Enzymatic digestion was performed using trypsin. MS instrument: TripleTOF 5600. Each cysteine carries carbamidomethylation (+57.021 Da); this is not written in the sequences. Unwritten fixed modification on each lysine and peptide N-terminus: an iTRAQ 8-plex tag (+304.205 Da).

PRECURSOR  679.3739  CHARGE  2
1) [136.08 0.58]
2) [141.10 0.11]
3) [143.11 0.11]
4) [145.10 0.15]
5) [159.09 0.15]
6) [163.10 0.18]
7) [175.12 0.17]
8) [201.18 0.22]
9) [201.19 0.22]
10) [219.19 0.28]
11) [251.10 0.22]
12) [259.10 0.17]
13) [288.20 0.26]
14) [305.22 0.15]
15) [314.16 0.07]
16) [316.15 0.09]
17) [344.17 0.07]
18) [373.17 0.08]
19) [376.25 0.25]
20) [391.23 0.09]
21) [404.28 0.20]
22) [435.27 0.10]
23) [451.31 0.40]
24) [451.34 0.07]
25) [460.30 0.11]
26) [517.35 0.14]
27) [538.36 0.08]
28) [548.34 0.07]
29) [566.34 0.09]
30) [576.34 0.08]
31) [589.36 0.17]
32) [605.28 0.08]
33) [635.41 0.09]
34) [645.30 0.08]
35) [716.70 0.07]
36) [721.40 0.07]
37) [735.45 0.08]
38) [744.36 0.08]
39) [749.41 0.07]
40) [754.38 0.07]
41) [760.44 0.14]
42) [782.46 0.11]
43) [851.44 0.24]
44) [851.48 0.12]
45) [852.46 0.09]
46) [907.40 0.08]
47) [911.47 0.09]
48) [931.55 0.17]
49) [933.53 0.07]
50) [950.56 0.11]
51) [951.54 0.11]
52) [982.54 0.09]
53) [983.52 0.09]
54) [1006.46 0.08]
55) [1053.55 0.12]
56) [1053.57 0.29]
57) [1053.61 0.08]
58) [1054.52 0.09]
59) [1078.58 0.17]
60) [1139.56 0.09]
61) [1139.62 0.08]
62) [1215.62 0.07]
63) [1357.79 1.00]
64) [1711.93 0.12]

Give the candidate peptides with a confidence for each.
AAELAYFLR
Chance of being right: 0.99
Other possibilities: none in contention

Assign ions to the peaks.
1357.79 (prec), 136.08 (imm(Y)), 288.20 (y2), 376.25 (b1), 175.12 (y1), 305.22 (whole tag), 760.44 (b5), 782.46 (y6), 435.27 (y3), 982.54 (y8), 911.47 (y7), 576.34 (b3), 548.34 (a3)

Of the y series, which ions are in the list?
y1, y2, y3, y6, y7 and y8.

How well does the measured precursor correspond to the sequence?
The calculated m/z is 679.3927, so the error is -27.7 ppm.